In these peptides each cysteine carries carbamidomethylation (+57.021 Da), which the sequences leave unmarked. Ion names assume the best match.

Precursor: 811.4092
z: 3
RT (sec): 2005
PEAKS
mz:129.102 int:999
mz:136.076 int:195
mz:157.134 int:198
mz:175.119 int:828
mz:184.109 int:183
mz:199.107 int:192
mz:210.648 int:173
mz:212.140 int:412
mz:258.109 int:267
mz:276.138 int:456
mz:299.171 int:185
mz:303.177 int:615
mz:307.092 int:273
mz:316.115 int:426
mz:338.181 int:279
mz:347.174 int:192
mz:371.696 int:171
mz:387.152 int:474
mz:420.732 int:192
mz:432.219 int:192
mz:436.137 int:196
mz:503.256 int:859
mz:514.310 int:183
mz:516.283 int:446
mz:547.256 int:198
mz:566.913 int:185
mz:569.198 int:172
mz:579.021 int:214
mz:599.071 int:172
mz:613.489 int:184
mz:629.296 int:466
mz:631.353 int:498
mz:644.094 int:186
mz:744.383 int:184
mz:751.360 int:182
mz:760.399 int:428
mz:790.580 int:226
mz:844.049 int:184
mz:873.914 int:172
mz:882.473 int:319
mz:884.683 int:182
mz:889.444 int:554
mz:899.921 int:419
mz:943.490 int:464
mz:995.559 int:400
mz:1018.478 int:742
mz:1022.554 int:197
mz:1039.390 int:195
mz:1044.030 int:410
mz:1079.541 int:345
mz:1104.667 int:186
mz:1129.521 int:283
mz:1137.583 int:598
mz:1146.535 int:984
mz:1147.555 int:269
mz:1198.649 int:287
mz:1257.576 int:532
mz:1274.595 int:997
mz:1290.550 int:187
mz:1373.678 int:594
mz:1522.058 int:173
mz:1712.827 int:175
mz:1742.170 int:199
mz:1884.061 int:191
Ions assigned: y1 +R = 175.119, y2 +Q = 303.177, y3 +E = 432.219, y4 +A = 503.256, y5 +K = 631.353, y6 +E = 760.399, y7 +E = 889.444, y8 +E = 1018.478, y9 +Q = 1146.535, y10 +Q = 1274.595, y11 +V = 1373.678, y16++ = 943.490, b2 +M[+15.9949]K = 276.138, b3 +A = 347.174, b5 +AE = 547.256, b6++ +K = 338.181, y6-H2O++ = 371.696, y9-NH3 = 1129.521, y10-NH3 = 1257.576, y10-NH3++ = 629.296, b2-CH4SO = 212.140, b9-CH4SO = 882.473, b10-CH4SO = 995.559, internal QE = 258.109, internal QEE = 387.152
Best hit: M[+15.9949]KAAEKEAALVQQEEEKAEQR [0.99]
Mods: oxidation on M1; Molecular formula: C100H170N30O38S; Calculated monoisotopic mass: 2431.2013 Da; Intensity explained: 55%; Neutral mass: 2431.206 Da; Residues the ladder does not order: M1-K2, A4-E5, E7-L10

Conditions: This sample is of Homo sapiens origin. Conditions of this sample: clinical group: histologically normal; time: fetal; material: ovary; extract: basic reversed-phase peptide fractionation; method: basic reversed-phase fractionation, LTQ Orbitrap Elite; fraction: 11. Enzyme: trypsin. Fragmentation method: HCD.